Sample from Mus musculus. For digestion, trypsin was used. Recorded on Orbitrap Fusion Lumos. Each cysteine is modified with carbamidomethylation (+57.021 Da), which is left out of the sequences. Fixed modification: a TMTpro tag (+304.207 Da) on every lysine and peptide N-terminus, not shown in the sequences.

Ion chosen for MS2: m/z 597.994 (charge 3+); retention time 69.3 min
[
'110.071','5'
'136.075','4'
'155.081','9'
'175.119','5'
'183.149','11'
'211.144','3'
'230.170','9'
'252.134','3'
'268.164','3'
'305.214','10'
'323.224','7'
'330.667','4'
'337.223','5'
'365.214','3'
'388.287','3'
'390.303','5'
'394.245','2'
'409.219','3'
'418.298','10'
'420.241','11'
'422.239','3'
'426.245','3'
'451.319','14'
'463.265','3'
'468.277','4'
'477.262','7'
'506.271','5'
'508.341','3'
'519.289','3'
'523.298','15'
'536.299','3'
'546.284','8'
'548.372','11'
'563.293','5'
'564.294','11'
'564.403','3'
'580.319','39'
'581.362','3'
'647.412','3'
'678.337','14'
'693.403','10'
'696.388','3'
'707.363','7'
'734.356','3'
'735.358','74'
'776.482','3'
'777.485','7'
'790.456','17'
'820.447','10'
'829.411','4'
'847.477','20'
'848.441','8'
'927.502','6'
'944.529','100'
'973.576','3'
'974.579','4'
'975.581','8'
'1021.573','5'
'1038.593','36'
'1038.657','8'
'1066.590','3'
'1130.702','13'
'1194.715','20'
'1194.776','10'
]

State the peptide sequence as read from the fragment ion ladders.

The precursor appears at m/z 597.994 with charge 3+; its neutral mass is 1790.960 Da.

y series, read from the C-terminus, starting from water plus a proton (19.018):
y1 175.119: +156.101 = R
y? 426.245: +251.126 = a gap, not read here
y? 523.298: +97.053 = P
y? 580.319: +57.021 = G
y? 693.403: +113.084 = L/I
y? 790.456: +97.053 = P
y? 847.477: +57.021 = G
y? 944.529: +97.052 = P
Gap between the last y ion and the whole peptide (MH+): 847.44 = a gap, not read here

b ions in order from the N-terminus, measured from a proton (1.007):
b1 420.241: +419.234 = D with the terminal +304.21
b2 477.262: +57.021 = G
b3 564.294: +87.032 = S
b4 678.337: +114.043 = N
b5 735.358: +57.021 = G
b6 848.441: +113.083 = L/I

Partial sequence: DGSNGLPGPLGP{251.126}R. Read L as L or I.

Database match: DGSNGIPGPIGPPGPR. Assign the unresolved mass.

The gap of 251.126 is PGP, calculated 251.127.
The peptide's calculated mass is 1790.960 Da.

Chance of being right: 99%
Fragment annotation: y1 (175.119), y4 (426.245), y5 (523.298), y6 (580.319), y7 (693.403), y8 (790.456), y9 (847.477), y10 (944.529), b1 (420.241), b2 (477.262), b3 (564.294), b4 (678.337), b5 (735.358), b6 (848.441), y4-17 (409.219), y5-17 (506.271), y6-17 (563.293), b3-18 (546.284), a3 (536.299), a5 (707.363), a6 (820.447), int. PG (155.081), int. IP-28 (183.149), int. IP (211.144), int. PGP (252.134), int. GIP (268.164), int. PGPIG (422.239), int. PGPIGP (519.289), intact tag (305.214)